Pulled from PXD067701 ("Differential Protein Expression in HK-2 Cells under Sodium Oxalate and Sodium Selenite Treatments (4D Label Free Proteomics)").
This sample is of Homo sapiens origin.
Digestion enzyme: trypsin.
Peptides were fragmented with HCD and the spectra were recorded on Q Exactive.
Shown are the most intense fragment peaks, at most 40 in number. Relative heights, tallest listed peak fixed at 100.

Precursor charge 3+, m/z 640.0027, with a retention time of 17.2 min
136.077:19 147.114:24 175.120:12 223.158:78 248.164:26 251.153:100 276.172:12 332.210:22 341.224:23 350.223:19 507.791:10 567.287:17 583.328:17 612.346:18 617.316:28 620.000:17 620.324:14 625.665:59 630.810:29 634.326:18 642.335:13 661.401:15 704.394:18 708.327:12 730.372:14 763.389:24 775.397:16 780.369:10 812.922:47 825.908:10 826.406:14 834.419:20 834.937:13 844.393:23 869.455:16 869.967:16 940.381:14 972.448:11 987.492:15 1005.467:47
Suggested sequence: HLVYESDQNKDGK[Carbamyl]LTK (0.60); or HLVYESDQNK[Carbamyl]DGKLTK (0.25); or something else (0.15)
Localization is not certain.
Species: Homo sapiens; Precursor neutral mass: 1916.986 Da
Labelled peaks under the best match:
y1: 147.114
y2: 248.164
y6: 704.394
y14++: 834.419
b2: 251.153
b3: 350.223
b5: 642.335
b7: 844.393
b8: 972.448
y14-NH3++: 825.908
b3-H2O: 332.210
a2: 223.158
p-NH3+++: 634.326
imm(Y): 136.077
y14-NH3++ isotope: 826.406